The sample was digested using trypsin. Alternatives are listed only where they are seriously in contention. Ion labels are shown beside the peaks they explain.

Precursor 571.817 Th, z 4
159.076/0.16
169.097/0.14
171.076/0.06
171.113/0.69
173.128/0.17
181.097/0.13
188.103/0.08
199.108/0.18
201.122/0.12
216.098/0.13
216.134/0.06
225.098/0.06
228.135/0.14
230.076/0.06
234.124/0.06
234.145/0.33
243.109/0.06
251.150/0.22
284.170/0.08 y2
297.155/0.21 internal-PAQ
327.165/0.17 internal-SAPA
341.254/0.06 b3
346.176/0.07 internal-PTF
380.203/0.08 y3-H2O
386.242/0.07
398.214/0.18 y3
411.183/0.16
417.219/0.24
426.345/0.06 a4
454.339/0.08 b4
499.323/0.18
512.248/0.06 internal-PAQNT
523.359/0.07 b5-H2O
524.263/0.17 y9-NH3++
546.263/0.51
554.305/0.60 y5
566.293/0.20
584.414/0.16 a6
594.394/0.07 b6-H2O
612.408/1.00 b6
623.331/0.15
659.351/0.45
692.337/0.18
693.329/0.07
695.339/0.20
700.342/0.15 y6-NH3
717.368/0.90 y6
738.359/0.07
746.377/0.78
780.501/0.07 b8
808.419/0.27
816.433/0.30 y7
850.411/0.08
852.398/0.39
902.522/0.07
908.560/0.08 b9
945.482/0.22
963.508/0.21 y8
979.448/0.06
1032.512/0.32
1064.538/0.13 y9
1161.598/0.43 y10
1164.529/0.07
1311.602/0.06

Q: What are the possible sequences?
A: KVIISAPAQNTPTFVYGVNHK, 99%
Likely also present: IHC(cam)LVDNLSLENQR (3+, m/z 570.96): b2 251.150, b3 411.183, y3 417.219, y4 546.263, b5 623.331, y5 659.351, b6 738.359, y6 746.377, b7 852.398